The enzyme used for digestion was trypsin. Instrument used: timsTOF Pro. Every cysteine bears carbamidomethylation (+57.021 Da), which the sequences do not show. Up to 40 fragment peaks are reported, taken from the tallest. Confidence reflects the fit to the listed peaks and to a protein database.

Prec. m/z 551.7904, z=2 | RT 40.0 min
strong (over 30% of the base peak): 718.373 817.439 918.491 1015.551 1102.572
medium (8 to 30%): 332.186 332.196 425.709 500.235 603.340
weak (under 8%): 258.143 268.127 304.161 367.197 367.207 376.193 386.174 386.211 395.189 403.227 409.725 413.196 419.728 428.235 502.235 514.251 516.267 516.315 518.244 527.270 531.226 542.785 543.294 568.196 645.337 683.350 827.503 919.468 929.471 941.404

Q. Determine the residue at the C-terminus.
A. K, lysine.

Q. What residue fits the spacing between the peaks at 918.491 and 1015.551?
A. It works out to 97.060, which fits proline (P) (residue mass 97.053).

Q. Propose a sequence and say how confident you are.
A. SPTVDSIAGQK (firm)

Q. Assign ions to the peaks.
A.
1102.572 parent
1015.551 y10
718.373 y7
918.491 y9
817.439 y8
603.340 y6
500.235 b5
332.196 y3
516.315 y5
258.143 a3
367.197 b4-H2O
542.785 parent-H2O 2+
386.211 y4-NH3
403.227 y4
268.127 b3-H2O